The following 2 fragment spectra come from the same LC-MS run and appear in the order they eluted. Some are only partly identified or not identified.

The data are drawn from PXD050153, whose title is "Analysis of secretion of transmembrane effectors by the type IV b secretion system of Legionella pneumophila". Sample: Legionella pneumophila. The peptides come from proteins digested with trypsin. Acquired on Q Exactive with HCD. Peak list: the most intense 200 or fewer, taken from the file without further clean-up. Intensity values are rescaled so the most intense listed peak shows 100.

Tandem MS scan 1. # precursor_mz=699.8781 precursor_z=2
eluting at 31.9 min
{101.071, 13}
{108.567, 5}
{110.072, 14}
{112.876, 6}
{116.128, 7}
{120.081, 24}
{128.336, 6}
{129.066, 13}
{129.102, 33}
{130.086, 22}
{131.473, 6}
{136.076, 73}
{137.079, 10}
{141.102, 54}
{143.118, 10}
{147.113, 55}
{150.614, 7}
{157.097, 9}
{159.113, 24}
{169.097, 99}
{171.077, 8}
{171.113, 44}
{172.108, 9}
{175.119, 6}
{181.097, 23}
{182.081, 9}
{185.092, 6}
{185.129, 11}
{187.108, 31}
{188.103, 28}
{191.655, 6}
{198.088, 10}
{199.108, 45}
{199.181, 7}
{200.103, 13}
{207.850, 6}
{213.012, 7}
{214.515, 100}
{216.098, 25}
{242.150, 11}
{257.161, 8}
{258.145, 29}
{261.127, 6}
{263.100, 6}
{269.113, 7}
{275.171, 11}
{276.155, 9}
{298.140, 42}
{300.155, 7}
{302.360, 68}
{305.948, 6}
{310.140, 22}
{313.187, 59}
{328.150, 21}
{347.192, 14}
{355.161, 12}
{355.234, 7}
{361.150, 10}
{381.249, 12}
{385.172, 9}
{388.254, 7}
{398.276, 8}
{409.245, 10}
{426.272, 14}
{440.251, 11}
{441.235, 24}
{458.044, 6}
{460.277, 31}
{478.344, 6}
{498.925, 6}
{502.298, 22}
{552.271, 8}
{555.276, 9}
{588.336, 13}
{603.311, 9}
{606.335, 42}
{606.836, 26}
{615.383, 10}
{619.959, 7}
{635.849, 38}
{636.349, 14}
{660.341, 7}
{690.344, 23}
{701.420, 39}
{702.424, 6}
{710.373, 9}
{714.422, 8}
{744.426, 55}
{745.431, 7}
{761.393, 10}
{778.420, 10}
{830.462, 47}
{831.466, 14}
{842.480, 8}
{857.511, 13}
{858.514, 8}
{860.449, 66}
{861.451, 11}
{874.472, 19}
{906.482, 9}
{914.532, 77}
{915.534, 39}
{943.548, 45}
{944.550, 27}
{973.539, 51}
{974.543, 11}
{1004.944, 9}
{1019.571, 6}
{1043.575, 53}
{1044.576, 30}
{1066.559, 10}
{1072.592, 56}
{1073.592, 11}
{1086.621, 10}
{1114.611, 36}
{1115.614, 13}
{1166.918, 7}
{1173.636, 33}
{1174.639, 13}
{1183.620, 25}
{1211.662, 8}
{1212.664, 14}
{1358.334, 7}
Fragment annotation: 147.113 = y1 +K; 276.155 = y2 +E; 347.192 = y3 +A; 460.277 = y4 +L; 588.336 = y5 +Q; 830.462 = y7 +EI; 943.548 = y8 +L; 1072.592 = y9 +E; 1173.636 = y10 +T; 635.849 = y11^2 +P; 129.066 = b2 +GA; 129.102 = y1-18; 130.086 = y1-17; 258.145 = y2-18; 101.071 = a2; 636.349 = y11^2+i; 831.466 = y7+i; 944.550 = y8+i; 1073.592 = y9+i; 1174.639 = y10+i
Call: GAPTELEIQLAEK
Chance of being right: 0.99
Modifications: none | Cleavages seen: 10 of 12 | Termini: one end was not made by the enzyme

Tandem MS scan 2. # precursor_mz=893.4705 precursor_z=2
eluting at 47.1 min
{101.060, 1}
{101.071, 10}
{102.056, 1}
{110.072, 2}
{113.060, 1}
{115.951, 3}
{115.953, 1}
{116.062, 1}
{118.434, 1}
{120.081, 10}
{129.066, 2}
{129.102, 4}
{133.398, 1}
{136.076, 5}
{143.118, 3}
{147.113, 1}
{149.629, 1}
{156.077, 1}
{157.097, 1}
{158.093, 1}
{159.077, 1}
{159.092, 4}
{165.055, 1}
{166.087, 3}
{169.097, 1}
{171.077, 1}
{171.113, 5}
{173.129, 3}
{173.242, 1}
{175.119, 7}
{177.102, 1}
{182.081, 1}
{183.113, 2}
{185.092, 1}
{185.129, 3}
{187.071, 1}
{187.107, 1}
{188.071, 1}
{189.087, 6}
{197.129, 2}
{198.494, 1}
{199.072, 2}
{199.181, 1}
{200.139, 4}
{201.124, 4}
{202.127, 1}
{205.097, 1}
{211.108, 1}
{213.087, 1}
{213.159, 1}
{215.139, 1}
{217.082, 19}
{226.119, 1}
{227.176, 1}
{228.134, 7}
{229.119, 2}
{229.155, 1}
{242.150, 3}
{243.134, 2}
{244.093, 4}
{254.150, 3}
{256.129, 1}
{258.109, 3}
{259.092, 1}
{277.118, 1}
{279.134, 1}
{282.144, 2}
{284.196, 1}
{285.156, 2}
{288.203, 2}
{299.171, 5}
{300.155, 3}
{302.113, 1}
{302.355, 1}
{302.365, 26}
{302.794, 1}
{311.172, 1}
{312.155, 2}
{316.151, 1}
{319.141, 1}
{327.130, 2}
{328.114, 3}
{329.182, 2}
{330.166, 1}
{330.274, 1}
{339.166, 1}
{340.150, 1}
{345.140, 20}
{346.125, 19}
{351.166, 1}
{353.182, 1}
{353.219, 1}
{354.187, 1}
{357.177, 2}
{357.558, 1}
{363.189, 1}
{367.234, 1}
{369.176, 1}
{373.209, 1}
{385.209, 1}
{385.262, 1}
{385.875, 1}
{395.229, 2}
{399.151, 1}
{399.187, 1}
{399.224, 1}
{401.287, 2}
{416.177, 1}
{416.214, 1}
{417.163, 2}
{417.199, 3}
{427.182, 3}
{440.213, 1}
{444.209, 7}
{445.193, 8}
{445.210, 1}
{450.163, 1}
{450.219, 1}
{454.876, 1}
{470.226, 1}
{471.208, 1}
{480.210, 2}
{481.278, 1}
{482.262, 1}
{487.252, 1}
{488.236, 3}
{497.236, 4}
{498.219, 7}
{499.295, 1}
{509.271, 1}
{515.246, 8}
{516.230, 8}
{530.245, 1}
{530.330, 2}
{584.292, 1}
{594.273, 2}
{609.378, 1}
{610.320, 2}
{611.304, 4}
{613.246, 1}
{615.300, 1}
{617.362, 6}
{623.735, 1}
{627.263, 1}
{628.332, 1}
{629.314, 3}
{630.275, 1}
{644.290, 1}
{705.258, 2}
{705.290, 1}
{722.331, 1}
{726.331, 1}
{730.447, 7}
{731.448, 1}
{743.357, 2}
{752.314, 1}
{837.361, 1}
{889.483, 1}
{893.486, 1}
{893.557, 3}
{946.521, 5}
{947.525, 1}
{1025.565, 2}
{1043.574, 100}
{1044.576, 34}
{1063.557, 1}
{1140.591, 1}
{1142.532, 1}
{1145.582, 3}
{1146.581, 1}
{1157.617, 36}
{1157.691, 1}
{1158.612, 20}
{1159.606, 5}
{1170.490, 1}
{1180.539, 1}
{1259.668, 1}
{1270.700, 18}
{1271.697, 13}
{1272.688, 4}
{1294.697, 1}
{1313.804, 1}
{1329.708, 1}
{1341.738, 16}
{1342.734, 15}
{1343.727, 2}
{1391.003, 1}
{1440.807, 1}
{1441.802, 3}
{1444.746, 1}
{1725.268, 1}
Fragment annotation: 175.119 = y1 +R; 288.203 = y2 +I; 401.287 = y3 +L; 530.330 = y4 +E; 617.362 = y5 +S; 730.447 = y6 +I; 946.521 = y8 +SE; 1043.574 = y9 +P; 1157.617 = y10 +N; 1270.700 = y11 +L; 1341.738 = y12 +A; 1440.807 = y13 +V; 217.082 = b2 +SE; 345.140 = b3 +Q; 444.209 = b4 +V; 515.246 = b5 +A; 628.332 = b6 +L; 158.093 = y1-17; 1025.565 = y9-18; 1140.591 = y10-17; 199.072 = b2-18; 327.130 = b3-18; 328.114 = b3-17; 427.182 = b4-17; 497.236 = b5-18; 498.219 = b5-17; 610.320 = b6-18; 611.304 = b6-17; 189.087 = a2; 416.214 = a4; 487.252 = a5; 143.118 = int(VA-28); 157.097 = int(PS-28); 171.113 = int(VA); 173.129 = int(IS-28); 183.113 = int(IS-18); 185.092 = int(PS); 185.129 = int(AL); 199.181 = int(LI-28); 200.139 = int(QV-28); 201.124 = int(IS); 215.139 = int(EI-28); 227.176 = int(LI); 228.134 = int(QV); 243.134 = int(EI); 258.109 = int(EQ); 284.196 = int(VAL); 299.171 = int(QVA); 312.155 = int(SEI-18); 330.166 = int(SEI); 339.166 = int(EQV-18); 357.177 = int(EQV); 417.199 = int(SEIS); 101.071 = imm(Q); 102.056 = imm(E); 202.127 = int(IS)+i; 445.210 = b4+i; 731.448 = y6+i; 947.525 = y8+i; 1044.576 = y9+i; 1158.612 = y10+i; 1159.606 = y10+2i; 1271.697 = y11+i; 1342.734 = y12+i; 1343.727 = y12+2i; 1441.802 = y13+i
Call: SEQVALNPSEISELIR isolated at M+1
Chance of being right: 0.50
Runners-up: SEQ(deam)VALNPSEISELIR (prob. 0.40)